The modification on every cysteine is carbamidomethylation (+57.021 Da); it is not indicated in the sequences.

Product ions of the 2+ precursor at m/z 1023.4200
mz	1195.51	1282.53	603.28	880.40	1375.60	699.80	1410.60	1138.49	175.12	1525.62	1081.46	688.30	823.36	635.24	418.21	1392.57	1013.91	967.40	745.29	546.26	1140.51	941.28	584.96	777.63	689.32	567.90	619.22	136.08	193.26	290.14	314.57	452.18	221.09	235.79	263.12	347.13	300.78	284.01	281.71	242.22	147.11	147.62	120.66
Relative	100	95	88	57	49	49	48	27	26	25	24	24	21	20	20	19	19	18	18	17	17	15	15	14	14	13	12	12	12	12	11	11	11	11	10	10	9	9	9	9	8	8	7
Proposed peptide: GYGNQDQSGGGGSGGYGQQDR at M+1
ID confidence: 0.90
Modifications: none
Chemical formula: C80H117N29O35
Monoisotopic mass: 2043.8267 Da
Protein's organism: Homo sapiens
Precursor neutral mass: 2044.825 Da (M+1 peak)
Order not fixed by the main ion series: G1-Y2, G3-Q5, G11-S13, G15-Y16
Assigned peaks:
- y1+, 175.12
- y2+, 290.14
- y3+, 418.21
- y4+, 546.26
- y5+, 603.28
- y7+, 823.36
- y8+, 880.40
- y11+, 1081.46
- y12+, 1138.49
- y13+, 1195.51
- y14+, 1282.53
- y15+, 1410.60
- y16+, 1525.62
- b2+, 221.09
- b6+, 635.24
- y15-H2O+, 1392.57
- b7-H2O+, 745.29
- prec-H2O++, 1013.91
- immonium Y, 136.08

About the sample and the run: Sample origin: Homo sapiens. Note that fragmentation was by HCD.